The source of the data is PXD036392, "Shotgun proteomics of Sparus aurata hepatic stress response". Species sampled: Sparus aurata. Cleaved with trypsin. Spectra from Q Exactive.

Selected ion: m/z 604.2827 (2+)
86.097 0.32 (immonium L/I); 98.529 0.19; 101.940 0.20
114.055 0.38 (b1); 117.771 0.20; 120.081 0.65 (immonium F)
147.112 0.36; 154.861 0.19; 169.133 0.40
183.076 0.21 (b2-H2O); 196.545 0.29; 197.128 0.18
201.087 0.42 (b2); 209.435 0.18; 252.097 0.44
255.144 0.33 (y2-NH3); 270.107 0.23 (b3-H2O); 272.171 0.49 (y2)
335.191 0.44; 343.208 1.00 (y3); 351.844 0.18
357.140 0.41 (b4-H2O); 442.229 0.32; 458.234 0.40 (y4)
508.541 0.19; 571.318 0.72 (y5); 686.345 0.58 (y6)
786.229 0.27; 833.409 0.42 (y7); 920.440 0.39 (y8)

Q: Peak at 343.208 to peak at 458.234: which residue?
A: Here the gap is 115.026, a match for aspartate (D) with its residue mass of 115.027.

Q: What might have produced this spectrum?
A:
* (+42.01)-ASSSFDIDAPR | 0.99

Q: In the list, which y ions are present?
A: y2, y3, y4, y5, y6, y7 and y8.

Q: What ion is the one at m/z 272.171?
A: That peak, m/z 272.171, is y2: the last 2 residues (PR), charge 1+.

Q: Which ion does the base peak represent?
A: The peak at m/z 343.208 is the ion y3, which here means the last 3 residues (APR), charge 1+.